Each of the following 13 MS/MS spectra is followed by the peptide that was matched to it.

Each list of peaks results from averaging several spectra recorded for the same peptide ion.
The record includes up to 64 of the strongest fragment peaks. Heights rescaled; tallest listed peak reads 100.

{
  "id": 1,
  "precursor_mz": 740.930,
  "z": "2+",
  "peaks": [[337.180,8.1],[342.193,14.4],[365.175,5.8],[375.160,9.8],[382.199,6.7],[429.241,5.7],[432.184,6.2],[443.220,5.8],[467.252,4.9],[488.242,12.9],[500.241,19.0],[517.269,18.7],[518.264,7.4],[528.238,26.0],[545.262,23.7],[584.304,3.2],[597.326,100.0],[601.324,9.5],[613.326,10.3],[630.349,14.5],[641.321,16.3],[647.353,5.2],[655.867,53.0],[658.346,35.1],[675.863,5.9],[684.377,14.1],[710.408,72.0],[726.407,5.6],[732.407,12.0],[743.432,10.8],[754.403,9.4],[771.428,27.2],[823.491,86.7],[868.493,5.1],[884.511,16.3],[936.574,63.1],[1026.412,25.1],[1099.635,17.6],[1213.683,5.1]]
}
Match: LGPNYLLLPANAPK, 99%
Marked peaks: y4 (429.24), y6 (597.33), y7 (710.41), y8 (823.49), y9 (936.57), y10 (1099.64), y11 (1213.68), y12^2 (655.87), y13^2 (684.38), b4 (382.20), b5 (545.26), b6 (658.35), b7 (771.43), b8 (884.51), y12-17^2 (647.35), y13-17^2 (675.86), b4-17 (365.18), b5-17 (528.24), b6-17 (641.32), b7-17 (754.40), a5 (517.27), a6 (630.35), a7 (743.43), precursor-17^2 (732.41), internal PNY (375.16), internal GPNY (432.18), internal PNYL (488.24), internal PNYLL (601.32), a5 iso1 (518.26)

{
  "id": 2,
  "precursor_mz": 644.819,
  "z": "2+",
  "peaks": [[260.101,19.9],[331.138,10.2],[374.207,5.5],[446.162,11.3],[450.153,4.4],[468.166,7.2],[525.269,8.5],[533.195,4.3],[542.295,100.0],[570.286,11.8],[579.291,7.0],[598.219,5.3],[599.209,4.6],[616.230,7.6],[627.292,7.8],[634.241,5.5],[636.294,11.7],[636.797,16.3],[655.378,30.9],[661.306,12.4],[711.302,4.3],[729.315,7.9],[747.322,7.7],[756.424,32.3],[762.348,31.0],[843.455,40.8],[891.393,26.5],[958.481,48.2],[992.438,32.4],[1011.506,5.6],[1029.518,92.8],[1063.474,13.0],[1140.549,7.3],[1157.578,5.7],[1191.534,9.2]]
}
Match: MQADSTLPAAQR, 99%
Marked peaks: y3 (374.21), y5 (542.30), y6 (655.38), y7 (756.42), y8 (843.46), y9 (958.48), y10 (1029.52), y11 (1157.58), y11^2 (579.29), b2 (260.10), b3 (331.14), b4 (446.16), b5 (533.20), b6 (634.24), b7 (747.32), y5-17 (525.27), y10-18 (1011.51), y11-17 (1140.55), y11-18^2 (570.29), b6-18 (616.23), b7-18 (729.32), precursor-17^2 (636.29), precursor-17^2 iso1 (636.80)

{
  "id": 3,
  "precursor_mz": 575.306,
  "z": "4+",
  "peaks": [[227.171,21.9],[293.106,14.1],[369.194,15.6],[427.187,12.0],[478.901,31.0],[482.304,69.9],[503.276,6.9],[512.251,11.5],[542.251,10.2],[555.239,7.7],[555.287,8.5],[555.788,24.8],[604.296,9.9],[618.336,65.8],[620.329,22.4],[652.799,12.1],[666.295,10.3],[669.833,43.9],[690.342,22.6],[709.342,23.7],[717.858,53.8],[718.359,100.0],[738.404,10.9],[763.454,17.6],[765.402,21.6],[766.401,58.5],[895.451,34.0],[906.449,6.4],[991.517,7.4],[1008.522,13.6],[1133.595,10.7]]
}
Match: LLVYEFVPNNTLEFHLHGR, 99%
Marked peaks: y3 (369.19), y6 (766.40), y7 (895.45), y8 (1008.52), y9^2 (555.29), y12^2 (717.86), y12^3 (478.90), b2 (227.17), b5 (618.34), b6 (765.40), y8-17 (991.52), y12-17^2 (709.34), internal YE (293.11), internal PNNT (427.19)

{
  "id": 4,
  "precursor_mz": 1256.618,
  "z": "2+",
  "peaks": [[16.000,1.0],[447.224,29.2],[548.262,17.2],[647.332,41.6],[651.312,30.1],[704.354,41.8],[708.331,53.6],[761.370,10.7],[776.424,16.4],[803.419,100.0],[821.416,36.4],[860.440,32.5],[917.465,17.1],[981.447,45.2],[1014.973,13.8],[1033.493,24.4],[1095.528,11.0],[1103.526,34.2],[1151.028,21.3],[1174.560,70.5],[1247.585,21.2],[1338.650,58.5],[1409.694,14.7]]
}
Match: LVAAEYGVGGDAAPFLC(+57.02)LGGFGNTR, 99%
Marked peaks: y4 (447.22), y6 (651.31), y7 (708.33), y8 (821.42), y9 (981.45), y12 (1338.65), y13 (1409.69), y20^2 (1014.97), b6 (647.33), b7 (704.35), b8 (803.42), b9 (860.44), b10 (917.47), b12 (1103.53), b13 (1174.56)

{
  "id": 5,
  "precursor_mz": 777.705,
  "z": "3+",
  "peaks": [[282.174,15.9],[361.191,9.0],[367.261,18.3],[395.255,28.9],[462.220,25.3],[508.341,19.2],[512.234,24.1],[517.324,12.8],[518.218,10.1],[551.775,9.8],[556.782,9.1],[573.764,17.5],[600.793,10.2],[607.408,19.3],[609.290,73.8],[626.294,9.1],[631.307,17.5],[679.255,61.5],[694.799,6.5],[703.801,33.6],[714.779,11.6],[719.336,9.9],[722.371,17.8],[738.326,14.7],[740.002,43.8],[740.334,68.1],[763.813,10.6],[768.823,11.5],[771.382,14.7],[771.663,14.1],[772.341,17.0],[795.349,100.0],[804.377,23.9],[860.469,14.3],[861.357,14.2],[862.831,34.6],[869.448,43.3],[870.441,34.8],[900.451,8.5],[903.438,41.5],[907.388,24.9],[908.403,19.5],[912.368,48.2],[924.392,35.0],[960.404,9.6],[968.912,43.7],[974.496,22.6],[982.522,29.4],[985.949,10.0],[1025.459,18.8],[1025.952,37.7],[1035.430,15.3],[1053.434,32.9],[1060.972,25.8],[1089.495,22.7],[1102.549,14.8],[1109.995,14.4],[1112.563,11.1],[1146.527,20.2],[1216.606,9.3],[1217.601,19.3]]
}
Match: LPAILVC(+57.02)ENNHYGMGTAEWR, 90%
Marked peaks: y2 (361.19), y6 (719.34), y8 (907.39), y14^2 (862.83), y15^2 (912.37), y16^2 (968.91), y17^2 (1025.46), y18^2 (1060.97), y19^3 (740.00), b3 (282.17), b4 (395.26), b5 (508.34), b6 (607.41), b11^2 (631.31), b18^2 (985.95), y9-17 (1053.43), y16-17^2 (960.40), a4 (367.26), y19^3 iso1 (740.33), y8 iso1 (908.40), y17^2 iso1 (1025.95)

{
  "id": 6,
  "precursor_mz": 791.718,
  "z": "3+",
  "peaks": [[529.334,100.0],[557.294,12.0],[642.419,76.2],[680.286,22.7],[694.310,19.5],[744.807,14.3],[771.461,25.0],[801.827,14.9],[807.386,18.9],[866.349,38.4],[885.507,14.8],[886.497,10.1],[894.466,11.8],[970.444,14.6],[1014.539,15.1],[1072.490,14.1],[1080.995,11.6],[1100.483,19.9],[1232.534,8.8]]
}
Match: NVDLDHLYEMEENEIGALIR, 90%
Marked peaks: y5 (529.33), y6 (642.42), y7 (771.46), y8 (885.51), y9 (1014.54), b6 (694.31), b7 (807.39), b8 (970.44), b11^2 (680.29), b12^2 (744.81), b13^2 (801.83), b14^2 (866.35), y8 iso1 (886.50)

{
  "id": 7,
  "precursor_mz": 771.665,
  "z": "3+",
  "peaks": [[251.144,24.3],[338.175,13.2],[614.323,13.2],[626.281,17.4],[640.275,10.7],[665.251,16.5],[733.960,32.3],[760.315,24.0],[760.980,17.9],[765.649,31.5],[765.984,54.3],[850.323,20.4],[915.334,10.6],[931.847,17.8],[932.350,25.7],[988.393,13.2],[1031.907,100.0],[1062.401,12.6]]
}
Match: LHSIYGNEAHEFC(+57.02)DAC(+57.02)FSR, 90%
Marked peaks: y5 (640.28), y7 (915.33), y8 (1062.40), y14^2 (850.32), y15^2 (931.85), y16^2 (988.39), y17^2 (1031.91), y18^3 (733.96), b2 (251.14), b3 (338.18), b5 (614.32), b11^2 (626.28), precursor-18^3 (765.65), precursor-17^3 (765.98), y15^2 iso1 (932.35)

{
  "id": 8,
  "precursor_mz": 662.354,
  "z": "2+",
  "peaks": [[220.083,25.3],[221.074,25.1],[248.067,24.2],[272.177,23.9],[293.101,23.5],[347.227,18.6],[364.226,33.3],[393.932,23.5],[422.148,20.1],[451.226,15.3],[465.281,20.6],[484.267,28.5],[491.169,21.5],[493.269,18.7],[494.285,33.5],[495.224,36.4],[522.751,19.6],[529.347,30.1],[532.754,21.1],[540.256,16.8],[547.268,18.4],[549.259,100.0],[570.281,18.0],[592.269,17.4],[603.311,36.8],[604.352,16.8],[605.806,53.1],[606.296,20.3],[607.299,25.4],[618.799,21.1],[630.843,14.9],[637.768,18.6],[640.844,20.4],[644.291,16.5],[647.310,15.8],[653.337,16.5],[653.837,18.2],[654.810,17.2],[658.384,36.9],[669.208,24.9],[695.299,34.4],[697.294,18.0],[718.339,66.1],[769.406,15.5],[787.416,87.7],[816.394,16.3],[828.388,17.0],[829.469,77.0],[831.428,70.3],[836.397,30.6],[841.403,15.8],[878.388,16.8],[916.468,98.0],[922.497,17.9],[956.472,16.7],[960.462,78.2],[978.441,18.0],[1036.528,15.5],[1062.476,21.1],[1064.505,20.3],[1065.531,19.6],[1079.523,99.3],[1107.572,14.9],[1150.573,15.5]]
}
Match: LLHELDLSNNR, 99%
Marked peaks: y5 (603.31), y6 (718.34), y7 (831.43), y8 (960.46), y9^2 (549.26), y10^2 (605.81), b3 (364.23), b4 (493.27), y9-18 (1079.52), y9-18^2 (540.26), a4 (465.28), precursor-18^2 (653.34), precursor-17^2 (653.84)

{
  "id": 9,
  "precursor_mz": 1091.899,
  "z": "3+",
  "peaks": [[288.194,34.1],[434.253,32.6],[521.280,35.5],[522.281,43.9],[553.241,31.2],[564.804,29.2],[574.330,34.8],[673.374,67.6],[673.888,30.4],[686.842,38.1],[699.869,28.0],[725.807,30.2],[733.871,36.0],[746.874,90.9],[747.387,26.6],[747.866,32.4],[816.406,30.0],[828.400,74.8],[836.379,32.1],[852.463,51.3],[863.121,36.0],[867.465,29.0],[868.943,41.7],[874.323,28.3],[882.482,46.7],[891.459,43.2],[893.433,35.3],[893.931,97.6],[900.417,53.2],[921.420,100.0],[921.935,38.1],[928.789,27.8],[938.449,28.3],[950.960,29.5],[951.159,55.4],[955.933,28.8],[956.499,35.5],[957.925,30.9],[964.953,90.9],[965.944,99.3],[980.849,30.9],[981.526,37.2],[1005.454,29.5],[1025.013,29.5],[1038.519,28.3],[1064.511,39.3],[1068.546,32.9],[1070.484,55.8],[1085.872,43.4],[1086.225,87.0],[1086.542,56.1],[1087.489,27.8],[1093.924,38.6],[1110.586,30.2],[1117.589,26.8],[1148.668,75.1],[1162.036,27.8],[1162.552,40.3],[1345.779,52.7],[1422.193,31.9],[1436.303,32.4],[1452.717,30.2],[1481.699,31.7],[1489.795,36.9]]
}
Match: LSLAPFHQWTPDVYEGSPTPVVAFLSVTSK, 90%
Marked peaks: y4 (434.25), y5 (521.28), y8 (852.46), y11^2 (574.33), y13 (1345.78), y13^2 (673.37), y15 (1489.80), y17^2 (891.46), b13^2 (746.87), b14^2 (828.40), b16^2 (921.42), b17^2 (964.95), b21^2 (1162.04), y20-17^2 (1038.52), b17-18^2 (955.93), precursor-18^3 (1085.87), precursor-17^3 (1086.23), internal HQWT (553.24), b13^2 iso1 (747.39), b16^2 iso1 (921.94), precursor-17^3 iso1 (1086.54), b21^2 iso1 (1162.55)

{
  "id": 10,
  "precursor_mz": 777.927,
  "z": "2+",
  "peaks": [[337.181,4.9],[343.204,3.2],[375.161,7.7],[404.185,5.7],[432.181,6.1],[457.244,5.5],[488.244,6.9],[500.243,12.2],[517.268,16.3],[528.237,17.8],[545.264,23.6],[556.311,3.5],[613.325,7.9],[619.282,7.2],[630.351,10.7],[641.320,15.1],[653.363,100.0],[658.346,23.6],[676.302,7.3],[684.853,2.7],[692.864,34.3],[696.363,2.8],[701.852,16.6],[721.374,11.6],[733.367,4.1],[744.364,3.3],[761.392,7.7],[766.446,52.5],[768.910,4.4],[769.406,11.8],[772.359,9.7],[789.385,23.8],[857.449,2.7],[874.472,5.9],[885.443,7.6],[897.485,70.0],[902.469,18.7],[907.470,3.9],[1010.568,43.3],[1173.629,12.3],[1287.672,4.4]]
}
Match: LGPNYLMLPVNAPR, 99%
Marked peaks: y3 (343.20), y4 (457.24), y5 (556.31), y6 (653.36), y7 (766.45), y8 (897.49), y9 (1010.57), y10 (1173.63), y11 (1287.67), y12^2 (692.86), y13^2 (721.37), b5 (545.26), b6 (658.35), b7 (789.39), b8 (902.47), b5-17 (528.24), b6-17 (641.32), b7-17 (772.36), b8-17 (885.44), a5 (517.27), a6 (630.35), a7 (761.39), a8 (874.47), precursor-18^2 (768.91), precursor-17^2 (769.41), internal PNY (375.16), internal GPNY (432.18), internal PNYL (488.24), internal PNYLM (619.28)

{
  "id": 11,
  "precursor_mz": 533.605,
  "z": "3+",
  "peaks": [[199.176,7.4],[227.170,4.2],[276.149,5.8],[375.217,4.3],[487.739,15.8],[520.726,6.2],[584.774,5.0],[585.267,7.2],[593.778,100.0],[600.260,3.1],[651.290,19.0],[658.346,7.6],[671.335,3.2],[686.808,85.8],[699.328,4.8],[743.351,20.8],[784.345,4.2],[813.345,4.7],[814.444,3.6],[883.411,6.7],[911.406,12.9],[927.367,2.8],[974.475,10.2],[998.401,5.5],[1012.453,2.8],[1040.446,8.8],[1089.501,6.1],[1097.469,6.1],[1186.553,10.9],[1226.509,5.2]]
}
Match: LIADPDC(+57.02)RPWVEK, 99%
Marked peaks: y2 (276.15), y3 (375.22), y5 (658.35), y6 (814.44), y7 (974.48), y7^2 (487.74), y8 (1089.50), y9 (1186.55), y9^2 (593.78), y10^2 (651.29), y11^2 (686.81), y12^2 (743.35), b2 (227.17), y9-18^2 (584.77), y9-17^2 (585.27), a2 (199.18), internal C(+57.02)RPW (600.26)

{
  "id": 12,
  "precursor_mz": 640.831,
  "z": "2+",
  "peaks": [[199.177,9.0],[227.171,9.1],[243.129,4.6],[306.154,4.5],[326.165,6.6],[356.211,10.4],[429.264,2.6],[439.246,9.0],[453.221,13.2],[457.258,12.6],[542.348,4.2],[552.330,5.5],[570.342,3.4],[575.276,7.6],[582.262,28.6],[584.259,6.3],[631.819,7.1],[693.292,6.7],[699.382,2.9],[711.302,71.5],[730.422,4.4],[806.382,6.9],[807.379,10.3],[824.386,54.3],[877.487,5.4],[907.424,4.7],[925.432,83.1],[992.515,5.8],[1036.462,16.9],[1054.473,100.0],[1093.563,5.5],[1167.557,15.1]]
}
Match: LLETLEEFMR, 99%
Marked peaks: y2 (306.15), y3 (453.22), y4 (582.26), y5 (711.30), y6 (824.39), y7 (925.43), y8 (1054.47), y9 (1167.56), b2 (227.17), b3 (356.21), b4 (457.26), b5 (570.34), b6 (699.38), y5-18 (693.29), y6-18 (806.38), y7-18 (907.42), y8-18 (1036.46), y9-18^2 (575.28), b4-18 (439.25), b5-18 (552.33), a2 (199.18), a4 (429.26), a5 (542.35), precursor-18^2 (631.82), internal LE (243.13)

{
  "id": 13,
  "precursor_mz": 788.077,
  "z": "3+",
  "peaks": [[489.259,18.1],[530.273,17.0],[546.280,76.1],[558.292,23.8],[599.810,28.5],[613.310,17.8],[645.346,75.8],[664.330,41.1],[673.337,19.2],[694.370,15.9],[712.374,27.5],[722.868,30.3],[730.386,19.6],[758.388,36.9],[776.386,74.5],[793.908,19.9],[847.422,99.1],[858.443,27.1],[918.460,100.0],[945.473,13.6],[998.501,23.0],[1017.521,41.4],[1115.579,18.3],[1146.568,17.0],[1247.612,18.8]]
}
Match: LSVETTVQSAVTEVAAMVGENVK, 99%
Marked peaks: y4 (489.26), y5 (546.28), y6 (645.35), y7 (776.39), y8 (847.42), y9 (918.46), y10 (1017.52), y11 (1146.57), y12 (1247.61), b5 (530.27), b7 (730.39), b8 (858.44), b9 (945.47), b11 (1115.58), b6-18 (613.31), b7-18 (712.37), b10-18 (998.50)

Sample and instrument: The sample material stems from Zea mays. The fragments were produced by CID.